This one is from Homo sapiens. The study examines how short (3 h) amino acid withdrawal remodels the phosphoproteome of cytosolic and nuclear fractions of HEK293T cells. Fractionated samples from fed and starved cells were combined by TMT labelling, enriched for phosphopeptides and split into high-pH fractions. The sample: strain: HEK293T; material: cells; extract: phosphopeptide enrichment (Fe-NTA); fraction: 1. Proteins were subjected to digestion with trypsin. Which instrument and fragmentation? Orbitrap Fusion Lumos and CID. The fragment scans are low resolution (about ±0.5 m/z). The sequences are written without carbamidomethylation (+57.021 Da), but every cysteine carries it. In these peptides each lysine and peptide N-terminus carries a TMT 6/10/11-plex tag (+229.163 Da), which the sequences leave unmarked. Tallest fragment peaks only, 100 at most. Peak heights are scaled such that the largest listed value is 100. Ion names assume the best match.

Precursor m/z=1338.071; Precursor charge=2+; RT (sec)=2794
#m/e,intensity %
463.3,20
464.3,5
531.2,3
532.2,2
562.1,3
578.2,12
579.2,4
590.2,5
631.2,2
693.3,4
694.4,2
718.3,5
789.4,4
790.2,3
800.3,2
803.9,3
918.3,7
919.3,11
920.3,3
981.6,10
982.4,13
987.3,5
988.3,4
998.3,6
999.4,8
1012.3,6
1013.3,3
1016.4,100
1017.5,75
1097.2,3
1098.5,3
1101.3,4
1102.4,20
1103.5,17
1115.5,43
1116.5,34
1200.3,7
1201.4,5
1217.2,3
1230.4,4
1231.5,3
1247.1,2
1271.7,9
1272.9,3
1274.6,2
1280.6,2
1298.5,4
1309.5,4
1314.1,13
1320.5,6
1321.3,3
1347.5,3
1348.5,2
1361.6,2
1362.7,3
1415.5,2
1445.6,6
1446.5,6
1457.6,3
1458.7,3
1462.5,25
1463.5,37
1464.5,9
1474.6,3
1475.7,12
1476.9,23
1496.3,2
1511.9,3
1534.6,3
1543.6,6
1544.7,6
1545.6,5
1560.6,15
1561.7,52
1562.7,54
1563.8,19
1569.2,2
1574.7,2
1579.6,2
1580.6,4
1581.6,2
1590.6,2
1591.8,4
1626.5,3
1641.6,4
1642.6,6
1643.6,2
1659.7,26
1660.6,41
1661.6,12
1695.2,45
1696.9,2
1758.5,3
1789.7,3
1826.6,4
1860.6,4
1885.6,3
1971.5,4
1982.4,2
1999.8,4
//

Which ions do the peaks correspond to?
463.3 = y2 +SK | 578.2 = y3 +D | 693.3 = y4 +D | 919.3 = y6 +PE | 1016.4 = y7 +P | 1115.5 = y8 +V | 1230.4 = y9 +D | 1361.6 = y10 +M | 1475.7 = y11 +N | 1590.6 = y12 +D | 590.2 = b4 | 718.3 = b5 +Q | 789.4 = b6 +A | 918.3 = b7 +E | 1200.3 = b9 +S(+79.97)D | 1445.6 = b11 +NM | 1560.6 = b12 +D | 999.4 = y7-NH3 | 1457.6 = y11-H2O | 987.3 = b8-H3PO4 | 1102.4 = b9-H3PO4 | 1347.5 = b11-H3PO4 | 1462.5 = b12-H3PO4 | 1543.6 = b12-NH3 | 1561.7 = b13-H3PO4 | 1641.6 = b13-H2O | 1642.6 = b13-NH3 | 1999.8 = b17-H3PO4 | 1659.7 = y13-H3PO4 or b13 | 464.3 = y2 iso1 | 579.2 = y3 iso1 | 694.4 = y4 iso1 | 920.3 = y6 iso1 | 988.3 = b8-H3PO4 iso1 | 1017.5 = y7 iso1 | 1103.5 = b9-H3PO4 iso1 | 1116.5 = y8 iso1 | 1201.4 = b9 iso1 | 1231.5 = y9 iso1 | 1348.5 = b11-H3PO4 iso1 | 1446.5 = b11 iso1 | 1544.7 = b12-NH3 iso1 | 1562.7 = b13-H3PO4 iso1 | 1643.6 = b13-NH3 iso1

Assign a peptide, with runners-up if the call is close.
GSSEQAES(+79.97)DNMDVPPEDDSK
ID confidence: very strong

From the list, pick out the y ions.
y2, y3, y4, y6, y7, y8, y9, y10, y11 and y12.